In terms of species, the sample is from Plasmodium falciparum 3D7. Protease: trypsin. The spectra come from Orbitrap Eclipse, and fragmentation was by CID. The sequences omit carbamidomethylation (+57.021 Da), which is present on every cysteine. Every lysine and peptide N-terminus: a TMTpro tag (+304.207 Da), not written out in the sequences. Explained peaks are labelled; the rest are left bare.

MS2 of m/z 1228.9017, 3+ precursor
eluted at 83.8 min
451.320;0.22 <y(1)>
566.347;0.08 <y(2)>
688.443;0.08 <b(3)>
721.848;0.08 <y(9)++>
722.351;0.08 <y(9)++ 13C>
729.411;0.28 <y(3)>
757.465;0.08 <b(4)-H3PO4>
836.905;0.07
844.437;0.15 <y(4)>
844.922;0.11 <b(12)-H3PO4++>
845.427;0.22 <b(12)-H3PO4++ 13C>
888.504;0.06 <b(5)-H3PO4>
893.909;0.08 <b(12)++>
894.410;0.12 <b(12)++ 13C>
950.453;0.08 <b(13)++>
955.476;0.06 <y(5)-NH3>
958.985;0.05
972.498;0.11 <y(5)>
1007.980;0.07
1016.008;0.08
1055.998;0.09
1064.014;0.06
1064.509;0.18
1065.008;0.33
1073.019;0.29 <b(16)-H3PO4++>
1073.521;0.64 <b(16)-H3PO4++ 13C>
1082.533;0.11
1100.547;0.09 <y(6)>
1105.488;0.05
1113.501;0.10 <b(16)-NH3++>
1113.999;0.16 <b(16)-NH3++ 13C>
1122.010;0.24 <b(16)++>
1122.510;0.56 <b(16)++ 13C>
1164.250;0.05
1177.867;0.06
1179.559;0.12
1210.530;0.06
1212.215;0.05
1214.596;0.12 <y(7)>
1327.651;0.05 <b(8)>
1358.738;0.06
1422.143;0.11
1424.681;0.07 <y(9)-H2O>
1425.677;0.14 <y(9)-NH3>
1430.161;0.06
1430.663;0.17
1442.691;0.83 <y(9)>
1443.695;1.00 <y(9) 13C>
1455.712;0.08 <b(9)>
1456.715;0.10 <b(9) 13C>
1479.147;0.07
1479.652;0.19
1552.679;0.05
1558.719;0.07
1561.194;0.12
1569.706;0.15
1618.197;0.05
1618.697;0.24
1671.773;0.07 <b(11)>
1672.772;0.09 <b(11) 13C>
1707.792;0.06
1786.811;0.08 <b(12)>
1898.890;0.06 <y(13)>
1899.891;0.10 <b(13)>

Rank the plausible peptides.
RINS[+79.9663]MNNLQSEDLNNDPMNQQDYDK 90%; else RINSMNNLQS[+79.9663]EDLNNDPMNQQDYDK 10%